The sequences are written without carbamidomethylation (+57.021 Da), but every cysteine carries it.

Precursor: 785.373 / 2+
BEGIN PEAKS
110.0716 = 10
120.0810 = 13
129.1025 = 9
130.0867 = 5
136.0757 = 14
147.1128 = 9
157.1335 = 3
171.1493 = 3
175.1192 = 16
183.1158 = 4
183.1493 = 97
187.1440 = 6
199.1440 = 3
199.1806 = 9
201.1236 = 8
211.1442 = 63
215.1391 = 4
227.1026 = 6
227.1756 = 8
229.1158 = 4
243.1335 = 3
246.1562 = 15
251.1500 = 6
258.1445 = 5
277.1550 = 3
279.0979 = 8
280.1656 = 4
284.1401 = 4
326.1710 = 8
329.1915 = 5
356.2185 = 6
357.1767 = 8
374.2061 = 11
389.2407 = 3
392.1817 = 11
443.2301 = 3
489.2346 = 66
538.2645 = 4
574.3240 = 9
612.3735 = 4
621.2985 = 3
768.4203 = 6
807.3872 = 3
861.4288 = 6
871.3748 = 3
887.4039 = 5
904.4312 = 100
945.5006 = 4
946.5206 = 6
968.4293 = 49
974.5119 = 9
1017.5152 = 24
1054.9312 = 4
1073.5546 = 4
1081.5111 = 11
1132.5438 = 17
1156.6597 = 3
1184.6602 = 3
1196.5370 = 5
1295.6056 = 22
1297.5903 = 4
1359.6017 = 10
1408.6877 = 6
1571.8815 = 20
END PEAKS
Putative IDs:
* PLYDIPWM[Oxidation]YEAR, 95%
Modifications: oxidation on M8
Theoretical neutral mass: 1568.7334 Da
Share of listed intensity explained: 71%
Bond coverage: 8 of 11
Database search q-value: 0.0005
Observed mass: 1568.731 Da
Order not fixed by the main ion series: P1-L2, W7-M8, Y9-E10
Fragment assignments: 904.4312 y7-CH4SO | 183.1493 a2 | 489.2346 b4 | 211.1442 b2 | 968.4293 y7 | 1017.5152 y8-CH4SO | 1295.6056 y10-CH4SO | 1132.5438 y9-CH4SO | 175.1192 y1 | 246.1562 y2 | 136.0757 Imm-Y | 374.2061 b3 | 1081.5111 y8 | 392.1817 internal-LYD | 1359.6017 y10 | 326.1710 internal-DIP | 279.0979 internal-YD | 1408.6877 y11-CH4SO | 1196.5370 y9 | 538.2645 y4 | 284.1401 internal-PW | 871.3748 y6 | 277.1550 internal-LY | 621.2985 y5-CH4SO

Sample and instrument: Species in the dataset: Spodoptera frugiperda and Trichoplusia ni. The sample: strain: Sf21; material: cells; extract: tryptic peptides, high pH reversed-phase prefractionated; method: MaxQuant Andromeda peak list, HCD FTMS. Protease used: trypsin. Charge deconvolution was applied to those fragments whose charge was readable.